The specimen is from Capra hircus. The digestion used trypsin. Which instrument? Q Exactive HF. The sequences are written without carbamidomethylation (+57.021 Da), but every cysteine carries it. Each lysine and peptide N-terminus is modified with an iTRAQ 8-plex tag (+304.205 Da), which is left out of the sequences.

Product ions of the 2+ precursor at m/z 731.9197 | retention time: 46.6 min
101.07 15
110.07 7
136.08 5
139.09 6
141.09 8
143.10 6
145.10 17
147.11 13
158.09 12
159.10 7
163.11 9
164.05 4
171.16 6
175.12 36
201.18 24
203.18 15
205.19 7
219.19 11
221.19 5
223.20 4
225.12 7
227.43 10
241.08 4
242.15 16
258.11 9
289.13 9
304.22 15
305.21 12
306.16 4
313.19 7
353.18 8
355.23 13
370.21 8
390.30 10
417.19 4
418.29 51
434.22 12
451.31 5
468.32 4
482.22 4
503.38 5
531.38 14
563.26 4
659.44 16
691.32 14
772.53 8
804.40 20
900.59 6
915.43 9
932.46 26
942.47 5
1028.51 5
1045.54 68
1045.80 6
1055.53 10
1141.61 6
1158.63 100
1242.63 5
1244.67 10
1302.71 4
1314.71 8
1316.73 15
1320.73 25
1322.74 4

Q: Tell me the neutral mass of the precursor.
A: (m/z − 1.00728) × 2 = 1461.825 Da.

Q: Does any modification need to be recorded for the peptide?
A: No reportable modification.

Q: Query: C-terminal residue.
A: Arginine, i.e. R.

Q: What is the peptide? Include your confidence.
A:
1. LLQLQEQMR	confident

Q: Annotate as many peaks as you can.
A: y8+ at 1045.54; b1+ at 418.29; y1+ at 175.12; y7+ at 932.46; y6+ at 804.40; b3+ at 659.44; internal LQ at 242.15; imm. Q at 101.07; b2+ at 531.38; y5+ at 691.32; internal LQL at 355.23; y1-NH3+ at 158.09; y3+ at 434.22; a1+ at 390.30; y7-NH3+ at 915.43; y2-NH3+ at 289.13; internal QE at 258.11; internal QLQ at 370.21; b4+ at 772.53; b5+ at 900.59; y8-NH3+ at 1028.51; a2+ at 503.38; y4+ at 563.26; y3-NH3+ at 417.19; y2+ at 306.16

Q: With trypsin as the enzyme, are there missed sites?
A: Count: 0.

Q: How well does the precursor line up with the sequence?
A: Compared with the calculated m/z (731.9213), the error amounts to -2.2 ppm.

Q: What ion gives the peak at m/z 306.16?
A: You are looking at y2+ at m/z 306.16, which corresponds to the last 2 residues (MR), charge 1+.